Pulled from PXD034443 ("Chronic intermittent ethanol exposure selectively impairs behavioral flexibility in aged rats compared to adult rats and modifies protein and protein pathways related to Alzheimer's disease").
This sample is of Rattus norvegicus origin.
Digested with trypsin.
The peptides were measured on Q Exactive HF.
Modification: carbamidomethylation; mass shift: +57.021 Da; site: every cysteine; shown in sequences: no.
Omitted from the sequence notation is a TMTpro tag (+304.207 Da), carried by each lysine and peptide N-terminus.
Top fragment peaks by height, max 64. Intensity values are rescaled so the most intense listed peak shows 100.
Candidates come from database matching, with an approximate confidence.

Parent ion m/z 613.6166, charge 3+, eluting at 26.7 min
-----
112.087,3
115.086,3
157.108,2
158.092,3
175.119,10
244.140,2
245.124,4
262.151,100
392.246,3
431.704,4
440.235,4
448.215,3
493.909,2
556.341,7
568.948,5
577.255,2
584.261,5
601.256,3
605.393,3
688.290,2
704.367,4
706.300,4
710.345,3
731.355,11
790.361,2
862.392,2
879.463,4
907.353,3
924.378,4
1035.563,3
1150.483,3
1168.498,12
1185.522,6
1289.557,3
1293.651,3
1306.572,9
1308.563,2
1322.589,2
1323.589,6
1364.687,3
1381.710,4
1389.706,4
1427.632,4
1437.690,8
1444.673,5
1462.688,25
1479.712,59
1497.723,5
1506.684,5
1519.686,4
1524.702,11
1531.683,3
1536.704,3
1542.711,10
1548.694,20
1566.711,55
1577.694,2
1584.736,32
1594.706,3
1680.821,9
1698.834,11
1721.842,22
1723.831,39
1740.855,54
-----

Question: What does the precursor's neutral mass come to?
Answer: Mass (neutral) 1837.828 Da, computed as (m/z − 1.00728) × 3.

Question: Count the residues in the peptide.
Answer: 12 residues.

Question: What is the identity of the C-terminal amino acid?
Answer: Arginine, i.e. R.

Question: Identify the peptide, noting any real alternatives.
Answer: SFS[Phospho]RDREEADSR (high, 95%)

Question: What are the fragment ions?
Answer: imm(R-NH3) at 112.087; y1-H2O at 157.108; y1-NH3 at 158.092; y1 at 175.119; y2-H2O at 244.140; y2-NH3 at 245.124; y2 at 262.151; b1 at 392.246; b4^2 at 431.704; b5-H3PO4^2 at 440.235; y4 at 448.215; y5 at 577.255; b3-H2O at 688.290; b3 at 706.300; y7 at 862.392; b5-H3PO4 at 879.463; b6-H3PO4 at 1035.563; b8-H3PO4 at 1293.651; b9-H3PO4 at 1364.687; b9-H2O at 1444.673; b10-H3PO4 at 1479.712; b10 at 1577.694

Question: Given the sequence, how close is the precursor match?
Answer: Computed m/z 613.6166, giving 0.0 ppm error.

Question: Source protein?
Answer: Leiomodin-1 (Lmod1, A0A0G2K0D3), residues 133 to 144.

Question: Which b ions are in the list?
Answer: b1, b3, b4 and b10.